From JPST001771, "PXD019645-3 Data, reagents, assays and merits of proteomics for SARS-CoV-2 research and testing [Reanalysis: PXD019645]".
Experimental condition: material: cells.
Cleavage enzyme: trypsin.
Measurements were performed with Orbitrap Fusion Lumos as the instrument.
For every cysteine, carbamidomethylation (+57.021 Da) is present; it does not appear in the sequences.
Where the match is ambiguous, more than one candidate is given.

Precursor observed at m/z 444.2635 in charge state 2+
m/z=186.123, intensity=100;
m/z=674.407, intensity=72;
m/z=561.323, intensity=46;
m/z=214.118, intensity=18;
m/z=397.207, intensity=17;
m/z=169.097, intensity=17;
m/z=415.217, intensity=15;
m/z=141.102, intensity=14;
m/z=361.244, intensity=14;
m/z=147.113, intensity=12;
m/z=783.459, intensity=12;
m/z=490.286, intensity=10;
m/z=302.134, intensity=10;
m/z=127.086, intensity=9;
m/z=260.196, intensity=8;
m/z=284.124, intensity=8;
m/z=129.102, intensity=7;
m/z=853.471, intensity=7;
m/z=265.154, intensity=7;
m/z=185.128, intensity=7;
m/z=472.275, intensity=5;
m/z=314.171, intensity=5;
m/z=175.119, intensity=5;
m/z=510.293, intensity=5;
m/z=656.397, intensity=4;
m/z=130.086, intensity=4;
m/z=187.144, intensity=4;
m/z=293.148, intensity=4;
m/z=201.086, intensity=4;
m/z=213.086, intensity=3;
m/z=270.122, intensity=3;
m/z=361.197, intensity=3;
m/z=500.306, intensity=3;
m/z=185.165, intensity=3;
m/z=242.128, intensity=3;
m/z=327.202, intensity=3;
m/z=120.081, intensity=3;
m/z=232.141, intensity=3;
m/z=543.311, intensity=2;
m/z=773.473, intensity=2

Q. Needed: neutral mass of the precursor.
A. The value is 886.512 Da, the product of (m/z − 1.00728) and 2.

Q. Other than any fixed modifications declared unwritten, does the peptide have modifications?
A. Nope.

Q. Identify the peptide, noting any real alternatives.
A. {"NVIAETIK": "99%"}

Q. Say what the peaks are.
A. 129.102 y1-H2O; 130.086 y1-NH3; 147.113 y1; 185.128 int. IA; 186.123 a2; 201.086 int. AE; 214.118 b2; 260.196 y2; 284.124 int. AET-H2O; 302.134 int. AET; 314.171 int. IAE; 327.202 b3; 361.244 y3; 415.217 int. IAET; 472.275 y4-H2O; 490.286 y4; 543.311 y5-H2O; 561.323 y5; 656.397 y6-H2O; 674.407 y6; 773.473 y7

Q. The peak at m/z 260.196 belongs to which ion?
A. For m/z 260.196, the assignment is y2: the last 2 residues (IK), charge 1+.

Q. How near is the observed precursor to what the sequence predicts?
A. Theoretical m/z 444.2635; mass error +0.1 ppm.